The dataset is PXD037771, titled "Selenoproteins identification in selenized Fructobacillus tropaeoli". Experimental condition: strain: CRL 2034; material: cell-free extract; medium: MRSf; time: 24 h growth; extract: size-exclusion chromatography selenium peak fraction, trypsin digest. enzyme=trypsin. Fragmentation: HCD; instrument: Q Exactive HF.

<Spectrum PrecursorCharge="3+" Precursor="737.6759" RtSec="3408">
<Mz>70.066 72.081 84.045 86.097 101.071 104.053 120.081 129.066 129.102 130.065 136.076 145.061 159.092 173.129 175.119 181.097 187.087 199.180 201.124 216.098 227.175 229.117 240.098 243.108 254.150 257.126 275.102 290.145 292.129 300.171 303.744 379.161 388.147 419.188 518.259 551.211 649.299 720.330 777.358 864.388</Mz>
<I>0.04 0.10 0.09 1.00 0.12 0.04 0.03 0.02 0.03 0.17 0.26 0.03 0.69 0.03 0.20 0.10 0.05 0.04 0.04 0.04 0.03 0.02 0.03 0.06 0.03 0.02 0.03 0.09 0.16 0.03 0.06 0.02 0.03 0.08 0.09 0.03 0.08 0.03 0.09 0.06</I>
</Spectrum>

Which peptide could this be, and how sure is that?
YQSGDQQQWLLSGAMVEDR
Conf.: high
Other contenders: none close

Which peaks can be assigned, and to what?
72.081: imm. V; 84.045: imm. E-H2O; 86.097: imm. L/I; 101.071: imm. Q; 104.053: imm. M; 129.066: internal-GA; 136.076: imm. Y; 145.061: internal-SG; 159.092: imm. W; 173.129: internal-LS-CO; 175.119: y1; 199.180: internal-LL-CO; 201.124: internal-LS; 216.098: internal-QS; 227.175: internal-LL; 229.117: internal-VE; 257.126: internal-QQ; 275.102: b2-NH3; 290.145: y2; 292.129: b2; 300.171: internal-WL; 379.161: b3; 388.147: internal-QSGD; 419.188: y3; 518.259: y4; 551.211: b5; 649.299: y5; 720.330: y6; 777.358: y7; 864.388: y8